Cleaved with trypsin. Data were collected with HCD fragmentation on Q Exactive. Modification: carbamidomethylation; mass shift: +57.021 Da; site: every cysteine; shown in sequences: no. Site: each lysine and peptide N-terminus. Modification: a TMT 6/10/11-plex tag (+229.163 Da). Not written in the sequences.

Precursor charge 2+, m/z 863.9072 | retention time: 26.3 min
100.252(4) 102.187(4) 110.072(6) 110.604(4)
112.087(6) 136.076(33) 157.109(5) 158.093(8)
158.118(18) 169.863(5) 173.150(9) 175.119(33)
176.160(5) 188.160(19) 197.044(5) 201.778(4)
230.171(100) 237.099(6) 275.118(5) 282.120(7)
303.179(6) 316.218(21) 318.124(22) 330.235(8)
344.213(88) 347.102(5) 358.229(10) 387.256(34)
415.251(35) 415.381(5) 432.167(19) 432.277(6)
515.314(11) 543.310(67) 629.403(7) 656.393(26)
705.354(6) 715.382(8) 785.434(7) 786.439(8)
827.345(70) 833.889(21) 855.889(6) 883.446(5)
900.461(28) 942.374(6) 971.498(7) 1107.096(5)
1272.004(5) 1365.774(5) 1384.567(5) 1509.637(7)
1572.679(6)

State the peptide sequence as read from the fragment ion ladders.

Precursor record: m/z 863.9072 | charge 2+ | neutral mass 1725.800 Da.

y series, C-terminal end first, starting from the mass of water plus a proton (19.018):
y1 175.119: +156.101 = R
y(n) 827.345: +652.226 = a gap, left open
y(n) 942.374: +115.029 = D
From: last y ion; to: whole peptide (MH+); difference: 784.43 = a gap, left open

b-ion series, N-terminus onward, starting at 1.007 (a proton):
b1 344.213: +343.206 = N with the terminal +229.16
b2 415.251: +71.038 = A
b3 543.310: +128.059 = Q
b4 656.393: +113.083 = L/I
b5 785.434: +129.041 = E
b6 900.461: +115.027 = D
b7 971.498: +71.037 = A

b 971.498 plus y 175.119 differs from the neutral mass plus two protons by 581.20 = a gap, left open

Partial sequence: NAQLEDA<gap 581.20>R. L stands for leucine or isoleucine, which have the same mass.

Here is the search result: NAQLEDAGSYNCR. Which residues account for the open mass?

Gap 581.20 -> GSYNC[Carbamidomethyl] (581.190)
The whole peptide comes to 1725.794 Da, against 1725.800 measured.

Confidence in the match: 0.99
Annotated peaks: cleaved tag at 230.17 | b1 at 344.21 | y7 at 827.35 | b3 at 543.31 | b2 at 415.25 | a2 at 387.26 | y1 at 175.12 | Y immonium at 136.08 | b6 at 900.46 | b4 at 656.39 | y2-NH3 at 318.12 | a1 at 316.22 | y3-NH3 at 432.17 | a3 at 515.31 | y1-NH3 at 158.09 | b7 at 971.50 | b5 at 785.43 | R-NH3 immonium at 112.09 | y8 at 942.37 | y1-H2O at 157.11